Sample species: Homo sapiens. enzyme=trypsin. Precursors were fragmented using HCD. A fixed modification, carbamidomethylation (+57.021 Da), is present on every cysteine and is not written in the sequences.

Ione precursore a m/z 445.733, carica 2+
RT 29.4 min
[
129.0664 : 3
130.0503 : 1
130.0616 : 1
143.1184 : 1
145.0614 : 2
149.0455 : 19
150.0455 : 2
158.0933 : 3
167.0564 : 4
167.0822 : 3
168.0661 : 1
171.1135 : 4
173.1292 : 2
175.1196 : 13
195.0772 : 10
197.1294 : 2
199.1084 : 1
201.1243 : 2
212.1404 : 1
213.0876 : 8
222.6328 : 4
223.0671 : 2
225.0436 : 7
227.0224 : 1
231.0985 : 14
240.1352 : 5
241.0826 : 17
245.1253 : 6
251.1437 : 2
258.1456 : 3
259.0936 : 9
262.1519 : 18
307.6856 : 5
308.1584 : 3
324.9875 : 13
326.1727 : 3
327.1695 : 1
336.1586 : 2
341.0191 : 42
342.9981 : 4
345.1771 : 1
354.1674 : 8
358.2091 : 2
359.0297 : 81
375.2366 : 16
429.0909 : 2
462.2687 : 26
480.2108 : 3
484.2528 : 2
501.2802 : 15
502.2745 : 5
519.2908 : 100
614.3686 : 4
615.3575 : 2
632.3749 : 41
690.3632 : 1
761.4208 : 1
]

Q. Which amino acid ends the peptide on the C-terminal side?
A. Residue: arginine (R).

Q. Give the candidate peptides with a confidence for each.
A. EELGSLSR
ID confidence: confident, 99%

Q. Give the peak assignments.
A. 519.2908 y5 | 632.3749 y6 | 462.2687 y4 | 262.1519 y2 | 241.0826 b2-18 | 375.2366 y3 | 501.2802 y5-18 | 231.0985 a2 | 175.1196 y1 | 259.0936 b2 | 354.1674 b3-18 | 245.1253 y2-17 | 240.1352 internal-LGS-18 | 307.6856 y6-18^2 | 171.1135 internal-LG | 222.6328 y4-18^2 | 614.3686 y6-18 | 158.0933 y1-17 | 258.1456 internal-LGS | 145.0614 internal-GS | 201.1243 internal-SL | 358.2091 y3-17 | 251.1437 y5-18^2 | 173.1292 internal-SL-28 | 143.1184 internal-LG-28 | 761.4208 y7 | 345.1771 internal-GSLS